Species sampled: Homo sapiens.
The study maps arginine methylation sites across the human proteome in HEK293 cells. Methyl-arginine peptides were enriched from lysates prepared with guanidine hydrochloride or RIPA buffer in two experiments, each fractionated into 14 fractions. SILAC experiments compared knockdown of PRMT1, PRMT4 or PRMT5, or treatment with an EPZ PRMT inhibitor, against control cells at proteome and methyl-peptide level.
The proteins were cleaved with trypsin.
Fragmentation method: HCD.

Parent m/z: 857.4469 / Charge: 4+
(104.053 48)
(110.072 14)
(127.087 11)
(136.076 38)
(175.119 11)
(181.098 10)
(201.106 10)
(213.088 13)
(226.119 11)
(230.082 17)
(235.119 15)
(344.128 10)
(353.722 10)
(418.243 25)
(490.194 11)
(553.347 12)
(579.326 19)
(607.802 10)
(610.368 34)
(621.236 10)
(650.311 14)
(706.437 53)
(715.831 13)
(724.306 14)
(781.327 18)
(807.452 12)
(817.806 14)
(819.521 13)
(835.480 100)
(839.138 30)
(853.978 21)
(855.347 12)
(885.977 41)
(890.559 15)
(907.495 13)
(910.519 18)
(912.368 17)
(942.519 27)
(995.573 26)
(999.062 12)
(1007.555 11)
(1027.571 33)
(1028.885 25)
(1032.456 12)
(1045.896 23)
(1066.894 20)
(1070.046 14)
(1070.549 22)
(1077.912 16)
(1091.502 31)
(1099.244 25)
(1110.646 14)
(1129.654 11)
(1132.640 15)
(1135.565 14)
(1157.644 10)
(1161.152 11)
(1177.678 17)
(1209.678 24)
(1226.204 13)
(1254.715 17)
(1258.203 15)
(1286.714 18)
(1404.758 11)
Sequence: MPDGGYPHGPPGPLGLLGVRPGM[Oxidation]PPQPQGPAPLR (almost certain)
Calculated mass: 3425.7489 Da
Precursor mass error: +2.8 ppm
Cleavages seen: 18 of 33
Protein: Zinc finger RNA-binding protein (ZFR, Q96KR1)
Residues: 684-717
Neutral mass: 3425.758 Da
Fragment matches:
175.119	y1
553.347	y5
610.368	y6
835.480	y8
418.243	y8 2+
1157.644	y11
579.326	y11 2+
885.977	y17 2+
942.519	y18 2+
999.062	y19 2+
1027.571	y20 2+
1132.640	y22 2+
1161.152	y23 2+
1209.678	y24 2+
1258.203	y25 2+
839.138	y25 3+
1286.714	y26 2+
1066.894	y32 3+
1099.244	y33 3+
344.128	b3
621.236	b6
855.347	b8
912.368	b9
715.831	b15 2+
1135.565	b23 2+
853.978	y17-CH4SO 2+
910.519	y18-CH4SO 2+
995.573	y20-CH4SO 2+
1177.678	y24-CH4SO 2+
1226.204	y25-CH4SO 2+
1254.715	y26-CH4SO 2+
201.106	a2
213.088	int(PD)
226.119	int(PQ)
235.119	int(PH)
490.194	int(PDGGY)
104.053	immonium M
110.072	immonium H
136.076	immonium Y